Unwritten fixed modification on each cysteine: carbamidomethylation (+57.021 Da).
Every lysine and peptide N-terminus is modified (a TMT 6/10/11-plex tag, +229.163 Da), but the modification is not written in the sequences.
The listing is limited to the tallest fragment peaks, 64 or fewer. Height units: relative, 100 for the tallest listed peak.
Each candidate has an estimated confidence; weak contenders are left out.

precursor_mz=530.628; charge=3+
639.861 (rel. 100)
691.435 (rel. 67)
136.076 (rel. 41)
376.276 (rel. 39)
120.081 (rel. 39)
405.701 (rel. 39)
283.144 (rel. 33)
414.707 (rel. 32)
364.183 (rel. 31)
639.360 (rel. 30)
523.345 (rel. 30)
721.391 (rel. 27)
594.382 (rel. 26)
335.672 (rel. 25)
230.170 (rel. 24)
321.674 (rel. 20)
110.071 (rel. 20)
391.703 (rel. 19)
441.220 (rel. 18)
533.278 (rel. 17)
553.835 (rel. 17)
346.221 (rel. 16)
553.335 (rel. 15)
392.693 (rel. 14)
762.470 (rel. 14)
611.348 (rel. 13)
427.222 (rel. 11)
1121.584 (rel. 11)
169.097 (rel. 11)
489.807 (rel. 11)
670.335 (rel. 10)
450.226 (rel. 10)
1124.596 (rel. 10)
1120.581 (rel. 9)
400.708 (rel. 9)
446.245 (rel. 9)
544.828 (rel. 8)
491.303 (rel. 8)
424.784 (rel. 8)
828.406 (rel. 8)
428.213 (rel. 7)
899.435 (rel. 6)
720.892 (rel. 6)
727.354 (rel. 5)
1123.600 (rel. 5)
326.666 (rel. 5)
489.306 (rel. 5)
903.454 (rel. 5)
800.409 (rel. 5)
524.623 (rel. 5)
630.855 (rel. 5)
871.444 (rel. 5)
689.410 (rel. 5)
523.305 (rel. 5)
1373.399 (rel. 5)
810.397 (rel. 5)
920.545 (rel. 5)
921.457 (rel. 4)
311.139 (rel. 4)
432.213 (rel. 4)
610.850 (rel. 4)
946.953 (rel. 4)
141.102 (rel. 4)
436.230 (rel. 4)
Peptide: SESHGTAPAFK
ID confidence: confident
Not ruled out: -
Calculated mass: 1588.8615 Da
Bond coverage: 9 of 10
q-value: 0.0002
Protein: Myosin light chain kinase, smooth muscle (MYLK, A0ABI7XV90)
Position in protein: 1243-1253
Measured neutral mass: 1588.862 Da
Order not fixed by the main ion series: S1-E2
Annotated peaks:
mz,ion
110.071,imm(H)
120.081,imm(F)
141.102,int. AP-CO
169.097,int. AP
230.170,whole tag
326.666,b4-H2O++
335.672,b4++
346.221,y4++
364.183,b5++
376.276,y1+
405.701,b6-H2O++
414.707,b6++
441.220,b7-H2O++
446.245,b2+
450.226,b7++
523.345,y2+
524.623,prec-H2O+++
533.278,b3+
594.382,y3+
670.335,b4+
691.435,y4+
727.354,b5+
762.470,y5+
800.409,a6+
810.397,b6-H2O+
828.406,b6+
871.444,a7+
899.435,b7+
920.545,y7+

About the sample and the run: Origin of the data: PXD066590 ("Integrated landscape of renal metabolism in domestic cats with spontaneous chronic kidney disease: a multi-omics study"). Origin (species): Felis catus. Sample details: material: kidney medulla. Proteins were proteolysed with trypsin. Spectra were acquired on Orbitrap Fusion Lumos.